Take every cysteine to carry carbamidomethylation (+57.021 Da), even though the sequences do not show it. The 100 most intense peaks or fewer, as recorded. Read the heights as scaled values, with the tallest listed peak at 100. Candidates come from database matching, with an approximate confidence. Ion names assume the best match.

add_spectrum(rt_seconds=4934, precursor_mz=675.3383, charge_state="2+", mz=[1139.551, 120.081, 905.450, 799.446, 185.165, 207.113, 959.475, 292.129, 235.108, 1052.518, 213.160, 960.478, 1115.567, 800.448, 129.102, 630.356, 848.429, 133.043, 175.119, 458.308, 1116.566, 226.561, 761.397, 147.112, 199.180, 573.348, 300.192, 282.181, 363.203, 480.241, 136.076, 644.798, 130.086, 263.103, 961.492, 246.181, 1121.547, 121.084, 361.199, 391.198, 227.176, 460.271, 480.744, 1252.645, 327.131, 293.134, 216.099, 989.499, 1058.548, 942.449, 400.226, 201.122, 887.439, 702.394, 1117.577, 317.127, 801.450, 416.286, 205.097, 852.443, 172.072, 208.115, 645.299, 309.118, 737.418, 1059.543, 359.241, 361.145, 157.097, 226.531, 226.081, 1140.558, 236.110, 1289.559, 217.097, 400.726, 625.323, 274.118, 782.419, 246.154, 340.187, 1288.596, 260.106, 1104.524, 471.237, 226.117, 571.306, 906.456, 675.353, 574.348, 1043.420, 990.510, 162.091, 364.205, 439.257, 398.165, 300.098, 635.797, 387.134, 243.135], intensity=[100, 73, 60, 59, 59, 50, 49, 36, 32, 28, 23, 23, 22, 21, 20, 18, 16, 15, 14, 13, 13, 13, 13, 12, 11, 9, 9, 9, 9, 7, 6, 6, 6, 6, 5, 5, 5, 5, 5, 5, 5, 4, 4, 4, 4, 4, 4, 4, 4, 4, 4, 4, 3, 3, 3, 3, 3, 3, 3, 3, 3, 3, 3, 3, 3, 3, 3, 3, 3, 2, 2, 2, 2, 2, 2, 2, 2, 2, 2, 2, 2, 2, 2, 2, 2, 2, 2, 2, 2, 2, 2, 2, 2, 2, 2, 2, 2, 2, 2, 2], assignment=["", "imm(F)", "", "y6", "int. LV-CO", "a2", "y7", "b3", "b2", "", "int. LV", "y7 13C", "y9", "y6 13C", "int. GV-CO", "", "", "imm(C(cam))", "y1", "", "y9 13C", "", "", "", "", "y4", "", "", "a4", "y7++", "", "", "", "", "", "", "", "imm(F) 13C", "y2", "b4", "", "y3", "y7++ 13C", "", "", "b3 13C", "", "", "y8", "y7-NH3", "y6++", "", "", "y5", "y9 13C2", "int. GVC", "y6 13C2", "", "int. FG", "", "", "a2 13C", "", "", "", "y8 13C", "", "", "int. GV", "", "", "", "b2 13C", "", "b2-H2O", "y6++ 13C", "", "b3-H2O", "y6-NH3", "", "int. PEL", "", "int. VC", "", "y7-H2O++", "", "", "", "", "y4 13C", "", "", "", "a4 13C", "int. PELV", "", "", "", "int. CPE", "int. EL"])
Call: SFGVCPELVWR
How sure: very strong, 99%
Alternative assignments: n/a
PTMs: only the fixed ones | Calculated monoisotopic mass: 1348.6598 Da | Bond coverage: 9 of 10 | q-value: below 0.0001 | Protein: nicotinate phosphoribosyltransferase (Ferpe_1087, H9UCE9) | Protein positions: 341-351 | Species: Fervidobacterium pennivorans | Precursor neutral mass: 1348.662 Da | Cleavage: one end was not made by the enzyme | Stretches of unproven order: S1-F2

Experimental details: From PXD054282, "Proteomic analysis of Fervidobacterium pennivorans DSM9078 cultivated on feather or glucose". Source species: Fervidobacterium pennivorans DSM 9078. Experimental condition: strain: DSM 9078; genome: CP003260. Protease used: trypsin. The experiment used Orbitrap Exploris 480 as its mass spectrometer.